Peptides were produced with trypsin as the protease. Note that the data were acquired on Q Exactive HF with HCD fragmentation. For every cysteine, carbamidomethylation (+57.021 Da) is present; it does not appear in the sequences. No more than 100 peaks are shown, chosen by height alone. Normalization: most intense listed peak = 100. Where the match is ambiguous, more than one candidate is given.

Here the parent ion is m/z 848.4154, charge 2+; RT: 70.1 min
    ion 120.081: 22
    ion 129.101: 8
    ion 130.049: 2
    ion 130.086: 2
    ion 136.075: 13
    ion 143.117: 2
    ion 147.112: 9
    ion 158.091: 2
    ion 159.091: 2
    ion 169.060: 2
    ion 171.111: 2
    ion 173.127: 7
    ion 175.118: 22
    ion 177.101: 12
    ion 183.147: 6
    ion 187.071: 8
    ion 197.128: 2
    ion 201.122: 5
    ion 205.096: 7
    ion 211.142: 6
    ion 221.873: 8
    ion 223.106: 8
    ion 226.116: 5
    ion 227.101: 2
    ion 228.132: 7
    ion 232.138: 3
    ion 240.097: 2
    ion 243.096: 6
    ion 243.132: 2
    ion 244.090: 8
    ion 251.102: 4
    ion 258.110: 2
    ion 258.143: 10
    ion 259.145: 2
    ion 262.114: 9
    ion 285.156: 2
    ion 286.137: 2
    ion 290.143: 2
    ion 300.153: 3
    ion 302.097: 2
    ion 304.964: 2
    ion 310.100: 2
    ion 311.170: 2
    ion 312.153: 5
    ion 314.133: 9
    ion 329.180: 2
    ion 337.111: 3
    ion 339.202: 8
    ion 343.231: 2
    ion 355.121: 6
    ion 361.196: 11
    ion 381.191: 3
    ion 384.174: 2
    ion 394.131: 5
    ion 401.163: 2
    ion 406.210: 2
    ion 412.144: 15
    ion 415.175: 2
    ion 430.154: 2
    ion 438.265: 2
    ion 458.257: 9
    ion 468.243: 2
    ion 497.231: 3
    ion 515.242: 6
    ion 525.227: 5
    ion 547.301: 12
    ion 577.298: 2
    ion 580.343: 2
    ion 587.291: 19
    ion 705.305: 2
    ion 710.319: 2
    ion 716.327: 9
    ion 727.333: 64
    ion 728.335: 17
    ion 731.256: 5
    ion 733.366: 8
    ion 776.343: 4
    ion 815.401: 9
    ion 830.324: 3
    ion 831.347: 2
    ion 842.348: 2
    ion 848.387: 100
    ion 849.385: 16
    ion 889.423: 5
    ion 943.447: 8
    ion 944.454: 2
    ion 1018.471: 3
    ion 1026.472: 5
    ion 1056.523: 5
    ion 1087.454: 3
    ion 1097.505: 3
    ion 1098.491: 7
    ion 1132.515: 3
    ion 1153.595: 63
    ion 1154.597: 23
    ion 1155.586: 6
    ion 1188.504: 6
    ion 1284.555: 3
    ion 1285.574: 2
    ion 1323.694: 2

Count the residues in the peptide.
Number of residues: 15.

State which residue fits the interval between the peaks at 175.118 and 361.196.
The peaks are 186.078 apart, matching tryptophan (W) with residue mass 186.079.

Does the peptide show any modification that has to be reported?
No, none to report.

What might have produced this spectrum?
EGEGGLPLQVEPEWR
Chance of being right: 99%

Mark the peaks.
158.091 (y1-NH3) | 159.091 (immonium W) | 169.060 (b2-H2O) | 175.118 (y1) | 187.071 (b2) | 228.132 (int. GGL) | 244.090 (int. GEG) | 339.202 (int. PLQ) | 355.121 (b4-H2O) | 361.196 (y2) | 412.144 (b5-H2O) | 430.154 (b5) | 438.265 (int. PLQV) | 525.227 (b6-H2O) | 577.298 (y9 2+) | 587.291 (y4) | 716.327 (y5) | 815.401 (y6) | 943.447 (y7) | 944.454 (y7 isotope) | 1153.595 (y9) | 1154.597 (y9 isotope) | 1323.694 (y11)

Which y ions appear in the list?
y1, y2, y4, y5, y6, y7, y9 and y11.